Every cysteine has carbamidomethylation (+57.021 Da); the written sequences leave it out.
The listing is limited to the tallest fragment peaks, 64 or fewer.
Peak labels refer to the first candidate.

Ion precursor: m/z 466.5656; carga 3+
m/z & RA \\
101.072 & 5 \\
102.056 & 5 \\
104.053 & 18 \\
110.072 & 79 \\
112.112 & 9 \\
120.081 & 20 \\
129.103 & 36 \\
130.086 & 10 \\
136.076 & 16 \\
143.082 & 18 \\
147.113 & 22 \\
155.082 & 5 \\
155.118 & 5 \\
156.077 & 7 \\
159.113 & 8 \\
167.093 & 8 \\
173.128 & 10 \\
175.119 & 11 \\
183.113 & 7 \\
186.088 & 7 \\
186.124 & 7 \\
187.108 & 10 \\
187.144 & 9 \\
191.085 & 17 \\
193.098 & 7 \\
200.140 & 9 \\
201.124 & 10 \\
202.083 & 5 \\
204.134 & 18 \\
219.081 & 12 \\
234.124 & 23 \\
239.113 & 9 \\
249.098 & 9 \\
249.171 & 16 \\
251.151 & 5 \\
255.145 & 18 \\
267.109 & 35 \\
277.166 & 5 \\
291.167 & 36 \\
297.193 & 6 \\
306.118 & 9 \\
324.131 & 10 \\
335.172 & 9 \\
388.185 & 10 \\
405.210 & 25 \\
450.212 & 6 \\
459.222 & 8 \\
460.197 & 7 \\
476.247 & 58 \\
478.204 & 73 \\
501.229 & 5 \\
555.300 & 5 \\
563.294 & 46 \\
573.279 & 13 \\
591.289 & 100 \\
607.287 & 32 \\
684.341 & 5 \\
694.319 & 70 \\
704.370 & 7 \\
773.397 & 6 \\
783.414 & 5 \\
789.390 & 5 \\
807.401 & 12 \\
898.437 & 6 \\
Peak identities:
| m/z | ion |
|---|---|
| 147.113 | y1 |
| 204.134 | y2 |
| 291.167 | y3 |
| 405.210 | y4 |
| 476.247 | y5 |
| 607.287 | y6 |
| 694.319 | y7 |
| 807.401 | y8 |
| 324.131 | b3 |
| 478.204 | b5 |
| 591.289 | b6 |
| 704.370 | b7 |
| 129.103 | y1-H2O |
| 130.086 | y1-NH3 |
| 186.124 | y2-H2O |
| 187.108 | y2-NH3 |
| 388.185 | y4-NH3 |
| 459.222 | y5-NH3 |
| 789.390 | y8-H2O |
| 306.118 | b3-H2O |
| 460.197 | b5-H2O |
| 573.279 | b6-H2O |
| 773.397 | b8-H2O |
| 450.212 | a5 |
| 563.294 | a6 |
| 155.082 | PG internal |
| 173.128 | LS-CO internal |
| 183.113 | LS-H2O internal |
| 186.088 | AN internal |
| 191.085 | SM-CO internal |
| 201.124 | LS internal |
| 202.083 | NS internal |
| 219.081 | SM internal |
| 104.053 | immonium M |
| 110.072 | immonium H |
Hits:
  HDAPGLLSMANSGK, probability 99%
Elemental formula: C58H96N18O20S | Theoretical neutral mass: 1396.6769 Da | Precursor error: -1.4 ppm | Share of listed intensity explained: 73% | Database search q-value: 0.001 | From protein: Peptidyl-prolyl cis-trans isomerase (LOC103509525, A0A1S3D1M1) | Position in protein: 111-124 | Observed mass: 1396.675 Da

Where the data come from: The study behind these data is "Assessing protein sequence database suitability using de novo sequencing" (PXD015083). Hydrogel squeezed from ampullae of Lorenzini, diluted in PPS surfactant/Tris, reduced (TCEP), alkylated (iodoacetamide), trypsin digested overnight, acidified, MCX solid phase extraction; label-free data-dependent LC-MS/MS on Orbitrap. Sample details: organism: Leucoraja erinacea (little skate); material: ampullae of Lorenzini hydrogel; extract: tryptic digest, MCX solid phase extraction. Proteins were cut into peptides with trypsin. The fragments were produced by HCD.